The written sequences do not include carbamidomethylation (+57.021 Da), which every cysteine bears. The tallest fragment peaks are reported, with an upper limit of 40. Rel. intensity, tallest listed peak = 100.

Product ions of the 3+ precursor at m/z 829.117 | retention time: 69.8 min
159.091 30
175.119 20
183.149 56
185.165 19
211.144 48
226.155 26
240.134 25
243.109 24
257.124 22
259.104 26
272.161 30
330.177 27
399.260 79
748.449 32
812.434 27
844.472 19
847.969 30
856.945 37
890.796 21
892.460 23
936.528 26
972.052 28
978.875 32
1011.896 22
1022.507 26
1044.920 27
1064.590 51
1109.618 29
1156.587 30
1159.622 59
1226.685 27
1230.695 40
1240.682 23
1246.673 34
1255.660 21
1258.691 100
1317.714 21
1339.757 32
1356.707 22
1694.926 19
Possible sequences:
#1 GSGGVGQAAISVALAHGLTVFTTVGSK (confidence 90%)
Mods: none | Molecular formula: C109H181N31O35 | Calculated mass: 2484.3336 Da | Intensity explained: 18% | Backbone bonds with an ion: 8 of 26 | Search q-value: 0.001 | Precursor neutral mass: 2484.329 Da
Explained peaks: 1109.618: y11, 1246.673: y12, 1317.714: y13, 844.472: y17^2, 936.528: y19^2, 972.052: y20^2, 1064.590: y22^2, 259.104: b4

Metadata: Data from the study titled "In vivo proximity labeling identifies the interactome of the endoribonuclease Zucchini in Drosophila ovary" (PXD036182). Taxon: Drosophila melanogaster. Sample details: material: ovary; genotype: transgenic Zucchini-TurboID; treatment: bait: Zucchini-TurboID; extract: streptavidin-enriched biotinylated peptides. Digested with trypsin. Setup: Orbitrap Eclipse, HCD.